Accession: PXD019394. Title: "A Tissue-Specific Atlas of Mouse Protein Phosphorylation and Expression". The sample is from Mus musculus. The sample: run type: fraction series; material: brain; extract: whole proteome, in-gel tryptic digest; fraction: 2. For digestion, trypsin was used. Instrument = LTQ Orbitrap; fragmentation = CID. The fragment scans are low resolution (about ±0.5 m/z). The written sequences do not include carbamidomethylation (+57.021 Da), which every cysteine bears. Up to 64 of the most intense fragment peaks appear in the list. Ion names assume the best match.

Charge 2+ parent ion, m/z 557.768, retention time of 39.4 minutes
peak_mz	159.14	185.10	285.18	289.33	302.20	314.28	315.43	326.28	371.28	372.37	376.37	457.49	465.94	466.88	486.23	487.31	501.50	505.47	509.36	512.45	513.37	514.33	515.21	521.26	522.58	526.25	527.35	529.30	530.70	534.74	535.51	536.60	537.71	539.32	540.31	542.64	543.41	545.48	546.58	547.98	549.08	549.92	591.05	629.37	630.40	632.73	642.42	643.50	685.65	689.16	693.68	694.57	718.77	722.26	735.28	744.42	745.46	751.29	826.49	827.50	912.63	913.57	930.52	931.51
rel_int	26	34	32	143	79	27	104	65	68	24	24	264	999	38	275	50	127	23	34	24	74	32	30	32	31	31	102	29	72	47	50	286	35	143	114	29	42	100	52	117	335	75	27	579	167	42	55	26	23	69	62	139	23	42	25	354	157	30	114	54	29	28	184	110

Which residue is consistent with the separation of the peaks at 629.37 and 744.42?
The gap amounts to 115.05; the matching residue is aspartate (D) at residue mass 115.03.

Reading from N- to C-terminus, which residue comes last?
Arginine, R.

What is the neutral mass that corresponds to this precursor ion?
Result 1113.521 Da; calc: (m/z − 1.00728) × 2.

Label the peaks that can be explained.
* 159.14 = immonium W
* 289.33 = y2
* 315.43 = y5²⁺
* 371.28 = b3
* 372.37 = b3 M+1
* 465.94 = y7²⁺
* 486.23 = b4
* 487.31 = b4 M+1
* 501.50 = y8²⁺
* 549.08 = precursor-H2O²⁺
* 629.37 = y5
* 630.40 = y5 M+1
* 744.42 = y6
* 745.46 = y6 M+1
* 826.49 = b7
* 827.50 = b7 M+1
* 930.52 = y7
* 931.51 = y7 M+1

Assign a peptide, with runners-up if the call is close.
LAWDPQDNR
Certainty: 99%
Other possibilities: none close